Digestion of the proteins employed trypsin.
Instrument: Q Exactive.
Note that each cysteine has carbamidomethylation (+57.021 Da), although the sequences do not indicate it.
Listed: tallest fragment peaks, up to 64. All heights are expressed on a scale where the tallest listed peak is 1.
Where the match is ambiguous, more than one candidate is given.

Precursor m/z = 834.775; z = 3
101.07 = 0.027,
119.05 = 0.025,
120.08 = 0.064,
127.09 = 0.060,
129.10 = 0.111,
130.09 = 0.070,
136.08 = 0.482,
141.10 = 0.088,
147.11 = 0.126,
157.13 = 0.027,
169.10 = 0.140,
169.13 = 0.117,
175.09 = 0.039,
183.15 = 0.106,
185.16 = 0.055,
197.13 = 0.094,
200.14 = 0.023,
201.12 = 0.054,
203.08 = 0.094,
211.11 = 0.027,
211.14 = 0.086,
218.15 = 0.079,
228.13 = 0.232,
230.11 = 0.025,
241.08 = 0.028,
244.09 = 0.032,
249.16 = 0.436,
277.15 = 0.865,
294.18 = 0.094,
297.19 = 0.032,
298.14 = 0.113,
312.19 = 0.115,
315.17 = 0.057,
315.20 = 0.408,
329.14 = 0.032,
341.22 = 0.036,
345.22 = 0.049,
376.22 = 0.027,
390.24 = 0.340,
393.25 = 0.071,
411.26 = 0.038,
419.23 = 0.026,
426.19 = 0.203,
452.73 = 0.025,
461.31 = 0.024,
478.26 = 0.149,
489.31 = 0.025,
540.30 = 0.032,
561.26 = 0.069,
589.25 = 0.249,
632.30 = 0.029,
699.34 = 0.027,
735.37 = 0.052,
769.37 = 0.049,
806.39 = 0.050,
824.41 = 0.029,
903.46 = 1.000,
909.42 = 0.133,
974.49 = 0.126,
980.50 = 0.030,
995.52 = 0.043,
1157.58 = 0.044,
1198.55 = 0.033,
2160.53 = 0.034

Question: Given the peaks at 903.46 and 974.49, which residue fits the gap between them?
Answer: Spacing 71.03 -> alanine (A), residue mass 71.04.

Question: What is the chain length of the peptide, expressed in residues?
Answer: 23 residues in total.

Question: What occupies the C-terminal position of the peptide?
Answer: K (lysine).

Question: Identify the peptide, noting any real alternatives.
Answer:
* YLIVPLTVENDGTLAPAEQYPAK (near certain, 99%)

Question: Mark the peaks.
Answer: 101.07 -> immonium Q, 129.10 -> y1-H2O, 130.09 -> y1-NH3, 136.08 -> immonium Y, 141.10 -> int AP-CO, 147.11 -> y1, 169.10 -> int AP, 169.13 -> int VP-CO, 183.15 -> int PL-CO, 197.13 -> int VP, 200.14 -> y2-H2O, 201.12 -> y2-NH3, 211.14 -> int PL, 218.15 -> y2, 244.09 -> int EN, 249.16 -> a2, 277.15 -> b2, 294.18 -> int PLT-H2O, 297.19 -> y3-H2O, 298.14 -> int PAE, 312.19 -> int PLT, 315.20 -> y3, 390.24 -> b3, 411.26 -> int VPLT, 426.19 -> int PAEQ, 461.31 -> a4, 478.26 -> y4, 489.31 -> b4, 540.30 -> int PLTVE, 735.37 -> y6, 806.39 -> y7, 903.46 -> y8, 974.49 -> y9

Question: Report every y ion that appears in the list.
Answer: y1, y2, y3, y4, y6, y7, y8 and y9.

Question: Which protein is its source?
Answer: YbbR-like protein (HMPREF9195_01826, A0AA87NRL3, Treponema medium), residues 40 to 62.

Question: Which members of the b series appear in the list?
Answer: b2, b3 and b4.

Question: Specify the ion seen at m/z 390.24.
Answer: The m/z 390.24 peak is b3, meaning the first 3 residues (YLI), charge 1+.